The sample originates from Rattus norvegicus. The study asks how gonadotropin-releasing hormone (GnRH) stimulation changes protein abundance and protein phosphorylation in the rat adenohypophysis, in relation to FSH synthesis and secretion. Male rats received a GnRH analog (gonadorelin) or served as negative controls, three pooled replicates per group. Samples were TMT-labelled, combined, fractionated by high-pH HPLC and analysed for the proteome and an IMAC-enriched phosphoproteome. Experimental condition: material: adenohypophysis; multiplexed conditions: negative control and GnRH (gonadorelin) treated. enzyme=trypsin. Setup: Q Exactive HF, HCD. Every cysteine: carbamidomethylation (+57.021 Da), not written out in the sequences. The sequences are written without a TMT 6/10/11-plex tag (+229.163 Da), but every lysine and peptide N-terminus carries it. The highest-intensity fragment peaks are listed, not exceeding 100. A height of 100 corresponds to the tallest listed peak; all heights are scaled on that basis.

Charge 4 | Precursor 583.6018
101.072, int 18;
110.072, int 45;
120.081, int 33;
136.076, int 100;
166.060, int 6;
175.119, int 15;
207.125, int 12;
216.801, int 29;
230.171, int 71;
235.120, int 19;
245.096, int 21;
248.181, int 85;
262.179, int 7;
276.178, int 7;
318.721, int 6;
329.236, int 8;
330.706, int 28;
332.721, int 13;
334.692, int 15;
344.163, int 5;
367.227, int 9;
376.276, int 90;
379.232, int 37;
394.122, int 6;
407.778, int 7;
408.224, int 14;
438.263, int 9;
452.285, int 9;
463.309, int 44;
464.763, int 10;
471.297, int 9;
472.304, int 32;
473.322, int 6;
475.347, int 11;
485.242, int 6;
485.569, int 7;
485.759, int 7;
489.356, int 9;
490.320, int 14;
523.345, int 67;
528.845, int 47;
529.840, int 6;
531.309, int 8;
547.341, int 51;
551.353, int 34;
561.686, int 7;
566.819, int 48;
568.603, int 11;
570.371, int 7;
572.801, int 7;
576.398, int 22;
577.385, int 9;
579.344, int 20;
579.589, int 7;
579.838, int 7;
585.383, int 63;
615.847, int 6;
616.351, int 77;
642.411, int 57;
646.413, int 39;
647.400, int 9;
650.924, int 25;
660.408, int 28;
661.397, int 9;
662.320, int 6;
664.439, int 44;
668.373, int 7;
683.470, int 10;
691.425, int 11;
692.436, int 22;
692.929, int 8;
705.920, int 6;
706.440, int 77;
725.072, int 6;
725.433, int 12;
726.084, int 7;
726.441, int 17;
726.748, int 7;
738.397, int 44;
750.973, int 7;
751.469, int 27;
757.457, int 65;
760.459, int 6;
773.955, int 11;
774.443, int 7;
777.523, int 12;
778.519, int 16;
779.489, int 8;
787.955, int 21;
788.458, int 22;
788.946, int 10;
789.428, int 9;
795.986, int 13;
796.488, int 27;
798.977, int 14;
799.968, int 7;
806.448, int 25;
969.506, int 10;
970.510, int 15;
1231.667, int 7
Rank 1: KQVEILNQYPHFK
Estimated probability: 99%
Alternatives: n/a
Modified residues: only the fixed ones | Formula: C101[13C]12H178N23[15N]3O26 | Mass error: +2.6 ppm | Explained intensity: 41% | Bond coverage: 10 of 12 | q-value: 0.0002 | Order not shown by the fragments: K1-V3
Peak annotations:
mz,ion
136.076,Y immonium
376.276,y1
706.440,b8++
230.171,intact tag
523.345,y2
757.457,y4
585.383,b6++
642.411,b7++
528.845,b5++
110.072,H immonium
379.232,y4++
120.081,F immonium
472.304,b4++
660.408,y3
330.706,y3++
579.344,precursor-NH3++++
101.072,Q immonium
407.778,b3++
262.179,y2++
Likely co-fragmented peptide: HALIIYDDLSK, 3+, precursor 582.68. Ions: y2 463.309, b3 551.353, b4 664.439, y4 691.425, b5 777.523, y5 806.448, y6 969.506